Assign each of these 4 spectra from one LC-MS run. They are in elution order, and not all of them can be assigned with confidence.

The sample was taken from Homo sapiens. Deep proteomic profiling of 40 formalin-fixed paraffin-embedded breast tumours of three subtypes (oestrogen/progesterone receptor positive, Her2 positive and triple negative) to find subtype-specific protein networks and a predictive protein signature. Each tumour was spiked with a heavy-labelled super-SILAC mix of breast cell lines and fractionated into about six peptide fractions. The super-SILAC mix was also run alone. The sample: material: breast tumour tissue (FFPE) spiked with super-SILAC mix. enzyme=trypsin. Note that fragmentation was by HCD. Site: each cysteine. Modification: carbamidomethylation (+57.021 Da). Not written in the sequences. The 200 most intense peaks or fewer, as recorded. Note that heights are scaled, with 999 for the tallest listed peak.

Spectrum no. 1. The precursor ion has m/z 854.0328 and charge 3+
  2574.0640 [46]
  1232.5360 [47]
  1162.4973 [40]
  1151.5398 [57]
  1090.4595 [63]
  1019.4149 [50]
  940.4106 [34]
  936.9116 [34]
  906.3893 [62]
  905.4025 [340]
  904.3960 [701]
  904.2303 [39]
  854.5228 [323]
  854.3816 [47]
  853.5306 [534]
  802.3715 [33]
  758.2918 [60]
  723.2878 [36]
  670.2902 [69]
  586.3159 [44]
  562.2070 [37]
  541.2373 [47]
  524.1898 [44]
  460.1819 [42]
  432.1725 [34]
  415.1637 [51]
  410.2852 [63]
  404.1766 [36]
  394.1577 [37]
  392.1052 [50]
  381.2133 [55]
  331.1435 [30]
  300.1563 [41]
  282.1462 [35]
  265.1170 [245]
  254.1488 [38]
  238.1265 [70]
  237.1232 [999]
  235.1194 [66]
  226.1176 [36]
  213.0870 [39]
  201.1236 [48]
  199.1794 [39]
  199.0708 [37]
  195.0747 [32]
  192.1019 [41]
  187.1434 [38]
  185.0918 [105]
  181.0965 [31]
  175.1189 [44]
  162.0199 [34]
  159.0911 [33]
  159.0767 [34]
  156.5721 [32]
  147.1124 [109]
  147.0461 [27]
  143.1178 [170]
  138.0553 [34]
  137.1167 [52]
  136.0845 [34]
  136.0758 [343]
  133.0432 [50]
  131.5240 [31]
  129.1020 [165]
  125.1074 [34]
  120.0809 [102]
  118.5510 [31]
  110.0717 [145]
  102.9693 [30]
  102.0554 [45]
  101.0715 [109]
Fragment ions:
ion	m/z
y1 +K	147.1124
y3 +YA	381.2133
y4 +C	541.2373
y5 +E	670.2902
y6²⁺ +H	404.1766
y7 +P	904.3960
y8 +D	1019.4149
y9 +A	1090.4595
y11 +AA	1232.5360
b2 +TY	265.1170
b3 +E	394.1577
y1-H2O	129.1020
y2-NH3	201.1236
b16-H2O²⁺	936.9116
a2	237.1232
int. DP-CO	185.0918
int. DP	213.0870
int. PH	235.1194
int. EK[Acetyl]-H2O	282.1462
int. EK[Acetyl]	300.1563
int. K[Acetyl]C	331.1435
int. CCA	392.1052
int. EK[Acetyl]C	460.1819
int. PHEC	524.1898
int. K[Acetyl]CCA	562.2070
int. PHECYA	758.2918
Imm-E	102.0554
Imm-H	110.0717
Imm-C(cam)	133.0432
Imm-Y	136.0758
Imm-K(ac)	143.1178
a2 M+1	238.1265
y7 M+1	905.4025
Putative IDs:
#1 TYETTLEK[Acetyl]CCAAADPHECYAK (0.65)
#2 [Acetyl]-TYETTLEKCCAAADPHECYAK (0.30)
Same sequence; the site is what is uncertain.

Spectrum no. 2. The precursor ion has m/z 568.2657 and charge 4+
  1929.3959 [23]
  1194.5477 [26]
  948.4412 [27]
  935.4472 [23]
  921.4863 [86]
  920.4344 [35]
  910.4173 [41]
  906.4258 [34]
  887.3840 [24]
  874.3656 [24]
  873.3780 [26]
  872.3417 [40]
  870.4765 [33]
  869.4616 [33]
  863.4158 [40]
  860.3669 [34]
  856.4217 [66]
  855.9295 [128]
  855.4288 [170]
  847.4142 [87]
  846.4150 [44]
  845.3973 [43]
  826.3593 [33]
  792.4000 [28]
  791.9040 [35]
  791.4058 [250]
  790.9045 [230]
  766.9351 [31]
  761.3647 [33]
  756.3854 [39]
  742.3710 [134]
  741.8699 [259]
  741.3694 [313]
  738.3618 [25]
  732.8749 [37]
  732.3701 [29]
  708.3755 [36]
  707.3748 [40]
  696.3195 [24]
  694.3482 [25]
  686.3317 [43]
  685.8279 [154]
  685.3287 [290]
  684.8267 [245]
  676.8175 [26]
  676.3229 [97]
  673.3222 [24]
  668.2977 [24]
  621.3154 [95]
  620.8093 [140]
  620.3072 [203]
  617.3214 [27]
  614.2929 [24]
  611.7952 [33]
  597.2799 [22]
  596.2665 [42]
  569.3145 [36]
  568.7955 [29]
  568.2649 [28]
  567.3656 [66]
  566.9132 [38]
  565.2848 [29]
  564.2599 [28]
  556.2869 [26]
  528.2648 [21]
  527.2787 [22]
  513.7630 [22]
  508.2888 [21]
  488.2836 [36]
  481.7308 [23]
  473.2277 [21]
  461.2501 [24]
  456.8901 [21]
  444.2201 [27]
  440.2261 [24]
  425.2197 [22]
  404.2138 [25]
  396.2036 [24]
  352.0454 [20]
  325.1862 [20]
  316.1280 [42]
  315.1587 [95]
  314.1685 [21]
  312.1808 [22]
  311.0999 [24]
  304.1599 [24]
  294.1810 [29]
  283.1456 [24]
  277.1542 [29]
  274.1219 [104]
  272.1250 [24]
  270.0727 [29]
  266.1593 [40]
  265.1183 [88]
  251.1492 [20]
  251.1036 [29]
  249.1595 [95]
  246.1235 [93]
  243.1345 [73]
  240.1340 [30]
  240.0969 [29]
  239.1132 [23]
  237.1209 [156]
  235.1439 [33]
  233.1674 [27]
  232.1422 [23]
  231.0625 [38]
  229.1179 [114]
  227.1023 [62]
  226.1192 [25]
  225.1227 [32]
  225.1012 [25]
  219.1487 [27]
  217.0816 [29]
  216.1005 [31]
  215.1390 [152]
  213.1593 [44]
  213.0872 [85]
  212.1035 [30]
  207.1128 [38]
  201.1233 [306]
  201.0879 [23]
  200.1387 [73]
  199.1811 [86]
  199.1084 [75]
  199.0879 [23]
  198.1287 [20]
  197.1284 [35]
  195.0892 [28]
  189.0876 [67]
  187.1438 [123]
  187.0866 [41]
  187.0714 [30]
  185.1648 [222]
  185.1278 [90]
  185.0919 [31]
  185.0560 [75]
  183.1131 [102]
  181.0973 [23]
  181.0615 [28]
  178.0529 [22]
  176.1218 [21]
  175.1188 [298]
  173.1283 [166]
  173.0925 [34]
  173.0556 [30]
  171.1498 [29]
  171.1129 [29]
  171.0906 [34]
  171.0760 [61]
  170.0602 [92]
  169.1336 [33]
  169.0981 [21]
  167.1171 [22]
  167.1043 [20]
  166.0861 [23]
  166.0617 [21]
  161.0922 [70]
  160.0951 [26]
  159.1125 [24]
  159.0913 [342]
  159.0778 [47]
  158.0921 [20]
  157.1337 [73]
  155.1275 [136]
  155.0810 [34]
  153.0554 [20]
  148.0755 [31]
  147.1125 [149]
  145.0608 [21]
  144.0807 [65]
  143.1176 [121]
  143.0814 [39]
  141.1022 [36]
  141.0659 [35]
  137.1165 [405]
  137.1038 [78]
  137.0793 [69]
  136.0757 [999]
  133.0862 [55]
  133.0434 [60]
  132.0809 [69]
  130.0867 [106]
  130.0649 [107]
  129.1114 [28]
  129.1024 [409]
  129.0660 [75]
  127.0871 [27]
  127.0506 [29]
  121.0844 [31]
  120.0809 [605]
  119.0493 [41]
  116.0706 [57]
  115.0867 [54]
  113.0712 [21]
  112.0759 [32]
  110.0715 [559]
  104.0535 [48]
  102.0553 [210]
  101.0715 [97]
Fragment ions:
ion	m/z
y1 +R	175.1188
y2 +H	312.1808
y7	863.4158
y10²⁺ +GYR	620.3072
y11²⁺ +E	684.8267
y11³⁺	456.8901
y12²⁺ +I	741.3694
y13²⁺ +V	790.9045
y14²⁺ +E	855.4288
b2 +DD	231.0625
y1-NH3	158.0921
y10-NH3²⁺	611.7952
y11-NH3²⁺	676.3229
y12-H2O²⁺	732.3701
y14-H2O²⁺	846.4150
b3-H2O	270.0727
p⁴⁺	568.2649
Imm-Q	101.0715
Imm-E	102.0553
Imm-H	110.0715
Imm-Y	136.0757
Imm-W	159.0913
Imm-Y M+1	137.0793
Imm-W M+1	160.0951
y1 M+1	176.1218
y10²⁺ M+1	620.8093
y10²⁺ M+2	621.3154
y11²⁺ M+1	685.3287
y11²⁺ M+2	685.8279
y11²⁺ M+3	686.3317
y12-H2O²⁺ M+1	732.8749
y12²⁺ M+1	741.8699
y12²⁺ M+2	742.3710
y13²⁺ M+1	791.4058
y13²⁺ M+2	791.9040
y13²⁺ M+3	792.4000
y14²⁺ M+1	855.9295
Putative IDs:
#1 DDGSWEVIEGYRAQHSQHR (0.90)

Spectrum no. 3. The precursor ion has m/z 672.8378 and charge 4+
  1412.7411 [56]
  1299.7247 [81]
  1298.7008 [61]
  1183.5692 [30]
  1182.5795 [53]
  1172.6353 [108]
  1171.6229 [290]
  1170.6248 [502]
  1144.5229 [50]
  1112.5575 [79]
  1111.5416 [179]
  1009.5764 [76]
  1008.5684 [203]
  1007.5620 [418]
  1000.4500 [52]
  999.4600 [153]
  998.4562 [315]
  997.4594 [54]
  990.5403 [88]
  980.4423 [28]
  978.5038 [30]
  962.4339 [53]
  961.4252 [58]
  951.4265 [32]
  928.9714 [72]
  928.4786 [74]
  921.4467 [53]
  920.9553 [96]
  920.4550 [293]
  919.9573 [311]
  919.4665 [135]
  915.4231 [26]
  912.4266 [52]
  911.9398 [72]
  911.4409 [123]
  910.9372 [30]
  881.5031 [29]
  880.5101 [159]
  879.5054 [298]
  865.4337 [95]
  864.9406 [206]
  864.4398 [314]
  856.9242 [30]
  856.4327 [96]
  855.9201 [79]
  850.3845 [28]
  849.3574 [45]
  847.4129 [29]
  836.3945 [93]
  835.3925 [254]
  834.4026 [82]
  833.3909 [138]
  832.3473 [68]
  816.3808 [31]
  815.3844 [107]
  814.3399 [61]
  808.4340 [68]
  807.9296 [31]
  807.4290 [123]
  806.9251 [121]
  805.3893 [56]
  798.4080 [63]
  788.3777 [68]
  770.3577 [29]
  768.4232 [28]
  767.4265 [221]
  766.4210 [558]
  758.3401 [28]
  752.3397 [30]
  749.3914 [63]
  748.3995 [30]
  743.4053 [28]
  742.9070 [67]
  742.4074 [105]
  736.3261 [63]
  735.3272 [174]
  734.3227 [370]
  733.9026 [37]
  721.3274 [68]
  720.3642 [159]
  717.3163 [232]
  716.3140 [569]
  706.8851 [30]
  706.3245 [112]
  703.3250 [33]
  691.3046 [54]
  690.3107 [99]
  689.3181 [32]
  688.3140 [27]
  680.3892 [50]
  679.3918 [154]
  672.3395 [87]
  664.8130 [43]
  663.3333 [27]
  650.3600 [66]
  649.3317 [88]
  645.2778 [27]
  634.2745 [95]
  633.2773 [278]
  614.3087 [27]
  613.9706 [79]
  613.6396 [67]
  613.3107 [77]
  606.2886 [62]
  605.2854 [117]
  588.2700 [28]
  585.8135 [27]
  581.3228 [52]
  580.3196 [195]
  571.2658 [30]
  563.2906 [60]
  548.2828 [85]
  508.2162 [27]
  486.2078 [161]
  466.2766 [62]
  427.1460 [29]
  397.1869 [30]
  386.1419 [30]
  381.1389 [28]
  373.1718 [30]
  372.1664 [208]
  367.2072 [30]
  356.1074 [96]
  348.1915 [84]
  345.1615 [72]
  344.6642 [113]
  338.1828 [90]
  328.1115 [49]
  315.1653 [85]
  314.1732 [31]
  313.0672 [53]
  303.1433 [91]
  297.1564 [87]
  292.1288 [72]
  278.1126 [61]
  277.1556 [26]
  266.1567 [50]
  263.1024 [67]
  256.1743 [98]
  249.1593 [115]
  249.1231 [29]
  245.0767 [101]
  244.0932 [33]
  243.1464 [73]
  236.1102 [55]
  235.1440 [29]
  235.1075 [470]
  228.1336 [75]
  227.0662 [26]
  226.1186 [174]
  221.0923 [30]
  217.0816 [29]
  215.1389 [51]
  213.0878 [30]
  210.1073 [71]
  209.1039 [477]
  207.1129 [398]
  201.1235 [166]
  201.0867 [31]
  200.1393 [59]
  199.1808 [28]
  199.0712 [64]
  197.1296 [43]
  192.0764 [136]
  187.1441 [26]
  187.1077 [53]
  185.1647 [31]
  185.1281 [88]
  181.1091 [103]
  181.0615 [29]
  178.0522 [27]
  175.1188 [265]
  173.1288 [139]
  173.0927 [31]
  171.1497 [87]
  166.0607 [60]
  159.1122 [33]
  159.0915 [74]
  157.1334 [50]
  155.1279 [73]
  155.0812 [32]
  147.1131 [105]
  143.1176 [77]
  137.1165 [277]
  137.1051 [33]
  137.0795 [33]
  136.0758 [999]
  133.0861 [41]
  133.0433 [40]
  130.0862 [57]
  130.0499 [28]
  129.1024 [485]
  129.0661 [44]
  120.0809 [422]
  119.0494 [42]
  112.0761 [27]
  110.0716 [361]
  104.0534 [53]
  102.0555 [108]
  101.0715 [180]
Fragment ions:
ion	m/z
y1 +R	175.1188
y2 +Y	338.1828
y3 +K	466.2766
y4 +N	580.3196
y5 +V	679.3918
y6 +S	766.4210
y7 +I	879.5054
y8 +Q	1007.5620
y9 +Y	1170.6248
y9²⁺	585.8135
y11²⁺ +NK	706.8851
y12²⁺ +A	742.4074
y13²⁺ +E	806.9251
y14²⁺ +N[Deamidated]	864.4398
b2 +AH	209.1039
b3 +Y	372.1664
b5 +GG	486.2078
b6 +F	633.2773
b7 +T	734.3227
b8 +V	833.3909
y4-NH3	563.2906
y6-NH3	749.3914
y8-NH3	990.5403
y13-NH3²⁺	798.4080
y14-NH3²⁺	855.9201
y15-H2O²⁺	919.4665
y15-NH3²⁺	919.9573
b7-H2O	716.3140
b8-H2O	815.3844
a2	181.1091
a6	605.2854
int. SV-CO	159.1122
int. EA-CO	173.0927
int. TV-CO	173.1288
int. SV	187.1077
int. VQ-CO	200.1393
int. EA	201.0867
int. TV	201.1235
int. N[Deamidated]E-CO	217.0816
int. YG	221.0923
int. N[Deamidated]E-H2O	227.0662
int. VQ	228.1336
int. NK	243.1464
int. QN[Deamidated]	244.0932
int. N[Deamidated]E	245.0767
int. FT	249.1231
int. YGG	278.1126
int. YQ	292.1288
int. FTV	348.1915
Imm-Q	101.0715
Imm-E	102.0555
Imm-H	110.0716
Imm-F	120.0809
Imm-Y	136.0758
Imm-Y M+1	137.0795
b2 M+1	210.1073
b3 M+1	373.1718
y4 M+1	581.3228
a6 M+1	606.2886
y5 M+1	680.3892
b7-H2O M+1	717.3163
b7 M+1	735.3272
b7 M+2	736.3261
y12²⁺ M+1	742.9070
y12²⁺ M+2	743.4053
y6 M+1	767.4265
y6 M+2	768.4232
y13²⁺ M+1	807.4290
y13²⁺ M+2	807.9296
b8-H2O M+1	816.3808
y14²⁺ M+1	864.9406
y7 M+1	880.5101
y15-NH3²⁺ M+1	920.4550
y15-NH3²⁺ M+2	920.9553
y8 M+1	1008.5684
y8 M+2	1009.5764
y9 M+1	1171.6229
y9 M+2	1172.6353
Putative IDs:
#1 AHYGGFTVQN[Deamidated]EANKYQISVNKYR (0.95)

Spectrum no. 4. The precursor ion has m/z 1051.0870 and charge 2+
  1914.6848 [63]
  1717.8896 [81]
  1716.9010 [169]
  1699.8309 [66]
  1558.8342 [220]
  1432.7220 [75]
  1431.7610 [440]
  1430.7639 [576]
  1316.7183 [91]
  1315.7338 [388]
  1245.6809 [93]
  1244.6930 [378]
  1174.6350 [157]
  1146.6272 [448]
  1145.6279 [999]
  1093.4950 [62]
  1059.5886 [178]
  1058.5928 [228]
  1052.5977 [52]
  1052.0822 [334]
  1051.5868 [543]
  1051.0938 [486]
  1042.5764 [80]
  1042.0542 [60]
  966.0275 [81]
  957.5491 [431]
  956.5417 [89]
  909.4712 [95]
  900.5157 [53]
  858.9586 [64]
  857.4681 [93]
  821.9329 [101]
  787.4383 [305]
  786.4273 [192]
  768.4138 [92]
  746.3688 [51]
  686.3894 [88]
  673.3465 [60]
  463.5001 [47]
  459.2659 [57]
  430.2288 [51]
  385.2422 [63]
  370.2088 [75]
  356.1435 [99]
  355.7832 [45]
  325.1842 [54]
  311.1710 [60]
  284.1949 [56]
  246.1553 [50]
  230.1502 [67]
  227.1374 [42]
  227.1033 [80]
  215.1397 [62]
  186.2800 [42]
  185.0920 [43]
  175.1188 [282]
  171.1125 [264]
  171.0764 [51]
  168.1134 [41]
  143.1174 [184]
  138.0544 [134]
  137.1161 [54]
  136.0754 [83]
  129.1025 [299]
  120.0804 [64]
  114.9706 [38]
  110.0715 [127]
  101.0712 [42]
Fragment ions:
ion	m/z
y1 +R	175.1188
y2 +A	246.1553
y4 +NV	459.2659
y7 +GAV	686.3894
y8 +T	787.4383
y9 +L	900.5157
y10 +G	957.5491
y11 +T	1058.5928
y12 +S	1145.6279
y13 +V	1244.6930
y14 +A	1315.7338
y15 +D	1430.7639
y16 +K	1558.8342
y18 +GT	1716.9010
y18²⁺	858.9586
y19²⁺ +T	909.4712
y20²⁺ +L	966.0275
b2 +AV	171.1125
b3 +L	284.1949
b4 +T	385.2422
b8	786.4273
b9 +A	857.4681
b10 +V	956.5417
y17-NH3²⁺	821.9329
b8-H2O	768.4138
a2	143.1174
p-NH3²⁺	1042.5764
int. LT	215.1397
int. TK	230.1502
y11 M+1	1059.5886
y12 M+1	1146.6272
y15 M+1	1431.7610
y18 M+1	1717.8896
Putative IDs:
#1 AVLTGTKDAVSTGLTGAVNVAR (0.99)